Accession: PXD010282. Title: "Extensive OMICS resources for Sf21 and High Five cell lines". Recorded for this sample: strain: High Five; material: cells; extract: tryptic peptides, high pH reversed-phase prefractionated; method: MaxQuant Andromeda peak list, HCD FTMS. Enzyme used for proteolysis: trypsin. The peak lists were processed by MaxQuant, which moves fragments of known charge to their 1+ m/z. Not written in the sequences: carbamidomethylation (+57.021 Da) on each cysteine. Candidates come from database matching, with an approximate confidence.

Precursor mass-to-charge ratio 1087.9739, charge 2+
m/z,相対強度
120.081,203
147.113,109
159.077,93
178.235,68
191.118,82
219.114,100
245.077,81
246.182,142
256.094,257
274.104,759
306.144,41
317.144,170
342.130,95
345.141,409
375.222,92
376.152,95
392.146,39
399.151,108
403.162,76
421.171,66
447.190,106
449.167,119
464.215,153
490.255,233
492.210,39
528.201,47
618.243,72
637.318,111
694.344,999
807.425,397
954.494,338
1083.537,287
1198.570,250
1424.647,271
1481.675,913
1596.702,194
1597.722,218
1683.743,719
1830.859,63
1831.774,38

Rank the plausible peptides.
ASDAFSDGPEDEFIGFDEVK (prob. 99%)

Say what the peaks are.
147.113 -> y1 | 246.182 -> y2 | 375.222 -> y3 | 490.255 -> y4 | 637.318 -> y5 | 694.344 -> y6 | 807.425 -> y7 | 954.494 -> y8 | 1083.537 -> y9 | 1198.570 -> y10 | 1481.675 -> y13 | 1596.702 -> y14 | 1683.743 -> y15 | 159.077 -> b2 | 274.104 -> b3 | 345.141 -> b4 | 492.210 -> b5 | 256.094 -> b3-H2O | 317.144 -> a4 | 464.215 -> a5 | 191.118 -> internal AF-CO | 219.114 -> internal AF | 245.077 -> internal ED | 306.144 -> internal AFS | 342.130 -> internal PED | 392.146 -> internal DEF | 399.151 -> internal DGPE | 421.171 -> internal SDAF | 449.167 -> internal GFDE | 618.243 -> internal PEDEF | 120.081 -> Imm-F

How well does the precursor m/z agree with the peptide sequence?
Error +0.2 ppm vs. calculated m/z 1087.9737.